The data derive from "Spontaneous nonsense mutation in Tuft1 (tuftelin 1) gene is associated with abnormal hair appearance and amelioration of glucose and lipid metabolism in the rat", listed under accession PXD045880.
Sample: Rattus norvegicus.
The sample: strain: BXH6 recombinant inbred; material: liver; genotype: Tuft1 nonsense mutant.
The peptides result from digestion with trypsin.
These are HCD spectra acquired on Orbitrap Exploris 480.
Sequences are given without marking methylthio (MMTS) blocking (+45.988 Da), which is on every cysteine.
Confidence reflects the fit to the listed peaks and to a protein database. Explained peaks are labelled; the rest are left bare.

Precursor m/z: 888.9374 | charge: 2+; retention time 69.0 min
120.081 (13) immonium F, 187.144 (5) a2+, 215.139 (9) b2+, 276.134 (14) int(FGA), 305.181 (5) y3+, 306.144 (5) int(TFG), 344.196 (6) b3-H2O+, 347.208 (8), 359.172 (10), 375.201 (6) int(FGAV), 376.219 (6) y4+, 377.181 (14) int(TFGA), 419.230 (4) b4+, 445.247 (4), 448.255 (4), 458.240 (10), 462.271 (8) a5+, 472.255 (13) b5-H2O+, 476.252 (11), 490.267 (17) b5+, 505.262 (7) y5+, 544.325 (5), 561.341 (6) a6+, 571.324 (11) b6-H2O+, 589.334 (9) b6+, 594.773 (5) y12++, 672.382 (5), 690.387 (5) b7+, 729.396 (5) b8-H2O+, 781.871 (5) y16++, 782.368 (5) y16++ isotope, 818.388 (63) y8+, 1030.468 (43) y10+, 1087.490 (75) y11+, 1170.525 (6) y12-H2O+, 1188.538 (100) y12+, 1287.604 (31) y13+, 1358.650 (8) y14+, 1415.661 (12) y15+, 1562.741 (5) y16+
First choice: LTFGAVTGPDPSEEAGTK (99%)
Chemical formula: C77H121N19O29; Calculated monoisotopic mass: 1775.8578 Da; Mass error: +1.4 ppm; Cleavages seen: 11 of 17; From protein: Protein-glutamine gamma-glutamyltransferase 2 (Tgm2, Q9WVJ6); Protein's organism: Rattus norvegicus